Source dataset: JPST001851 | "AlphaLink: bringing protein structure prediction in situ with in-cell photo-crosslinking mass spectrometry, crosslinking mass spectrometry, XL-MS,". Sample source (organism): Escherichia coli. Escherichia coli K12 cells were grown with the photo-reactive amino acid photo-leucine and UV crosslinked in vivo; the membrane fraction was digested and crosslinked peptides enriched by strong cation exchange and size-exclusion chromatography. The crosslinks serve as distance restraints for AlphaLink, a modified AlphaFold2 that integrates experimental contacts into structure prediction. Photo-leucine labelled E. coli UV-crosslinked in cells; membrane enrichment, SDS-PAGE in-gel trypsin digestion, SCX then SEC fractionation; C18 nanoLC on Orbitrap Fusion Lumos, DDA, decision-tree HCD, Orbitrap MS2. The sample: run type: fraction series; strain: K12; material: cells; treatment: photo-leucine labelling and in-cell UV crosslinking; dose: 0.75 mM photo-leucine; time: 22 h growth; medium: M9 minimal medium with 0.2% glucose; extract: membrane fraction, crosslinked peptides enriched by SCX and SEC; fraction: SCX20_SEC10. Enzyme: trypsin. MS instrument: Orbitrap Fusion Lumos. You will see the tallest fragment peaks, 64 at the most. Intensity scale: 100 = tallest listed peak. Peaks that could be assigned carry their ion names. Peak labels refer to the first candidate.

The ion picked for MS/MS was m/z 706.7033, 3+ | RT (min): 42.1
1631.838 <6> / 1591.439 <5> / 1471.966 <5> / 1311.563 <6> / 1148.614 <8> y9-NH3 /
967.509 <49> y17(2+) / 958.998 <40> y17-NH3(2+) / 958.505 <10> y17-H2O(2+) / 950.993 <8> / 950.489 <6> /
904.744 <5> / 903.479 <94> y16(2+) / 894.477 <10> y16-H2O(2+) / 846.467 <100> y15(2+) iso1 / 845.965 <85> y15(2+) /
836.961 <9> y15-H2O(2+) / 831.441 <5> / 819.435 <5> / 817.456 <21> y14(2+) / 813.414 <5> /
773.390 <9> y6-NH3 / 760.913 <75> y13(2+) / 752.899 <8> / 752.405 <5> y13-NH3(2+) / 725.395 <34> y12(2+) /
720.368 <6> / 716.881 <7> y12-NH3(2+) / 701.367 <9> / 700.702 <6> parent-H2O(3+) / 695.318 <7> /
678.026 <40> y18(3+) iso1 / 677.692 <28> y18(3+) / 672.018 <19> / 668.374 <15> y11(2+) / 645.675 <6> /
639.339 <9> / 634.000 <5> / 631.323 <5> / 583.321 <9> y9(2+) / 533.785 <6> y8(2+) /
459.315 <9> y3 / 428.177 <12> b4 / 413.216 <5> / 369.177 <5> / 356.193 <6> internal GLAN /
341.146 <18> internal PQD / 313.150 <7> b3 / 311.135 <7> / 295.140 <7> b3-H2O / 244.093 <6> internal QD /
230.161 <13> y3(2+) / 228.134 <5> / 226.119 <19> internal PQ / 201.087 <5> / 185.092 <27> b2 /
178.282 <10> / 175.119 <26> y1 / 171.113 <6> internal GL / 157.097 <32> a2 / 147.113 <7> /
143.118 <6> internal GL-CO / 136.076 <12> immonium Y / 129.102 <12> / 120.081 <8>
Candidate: SPQDGLANGIVYISEDRKR
P(correct): 0.99
Modified residues: none; Chemical formula: C90H148N28O31; Calculated mass: 2117.0865 Da; Explained intensity: 82%; Backbone bonds with an ion: 12 of 18; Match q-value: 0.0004; Protein: Ribose import ATP-binding protein RbsA 1 (rbsA1, Q8XAW7); Species: Escherichia coli; Measured neutral mass: 2117.088 Da